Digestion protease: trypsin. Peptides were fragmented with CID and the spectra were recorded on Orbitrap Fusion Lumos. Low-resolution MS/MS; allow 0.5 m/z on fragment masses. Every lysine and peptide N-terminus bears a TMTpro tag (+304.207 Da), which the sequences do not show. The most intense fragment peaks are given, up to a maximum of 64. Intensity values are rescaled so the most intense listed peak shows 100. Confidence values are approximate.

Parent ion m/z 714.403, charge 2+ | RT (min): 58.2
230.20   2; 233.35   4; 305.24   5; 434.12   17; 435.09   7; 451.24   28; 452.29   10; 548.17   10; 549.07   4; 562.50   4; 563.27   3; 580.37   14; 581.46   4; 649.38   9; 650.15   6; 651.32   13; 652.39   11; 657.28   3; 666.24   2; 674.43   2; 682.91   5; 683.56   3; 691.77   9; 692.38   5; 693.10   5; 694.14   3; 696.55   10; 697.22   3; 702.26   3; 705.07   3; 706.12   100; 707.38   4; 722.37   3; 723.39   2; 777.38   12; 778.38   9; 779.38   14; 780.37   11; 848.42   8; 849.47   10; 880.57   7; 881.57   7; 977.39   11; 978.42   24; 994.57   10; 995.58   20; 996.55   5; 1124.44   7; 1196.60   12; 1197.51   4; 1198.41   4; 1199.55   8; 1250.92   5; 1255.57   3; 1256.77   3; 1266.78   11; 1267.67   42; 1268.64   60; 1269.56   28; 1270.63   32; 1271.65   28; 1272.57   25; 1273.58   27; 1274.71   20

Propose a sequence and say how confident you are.
ENTGAAEK
ID confidence: very strong, 99%

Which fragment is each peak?
434.12 [b(1)+], 451.24 [y(1)+], 452.29 [y(1)+ M+1], 548.17 [b(2)+], 549.07 [b(2)+ M+1], 580.37 [y(2)+], 581.46 [y(2)+ M+1], 649.38 [b(3)+], 651.32 [y(3)+], 722.37 [y(4)+], 777.38 [b(5)+], 779.38 [y(5)+], 848.42 [b(6)+], 880.57 [y(6)+], 977.39 [b(7)+], 994.57 [y(7)+]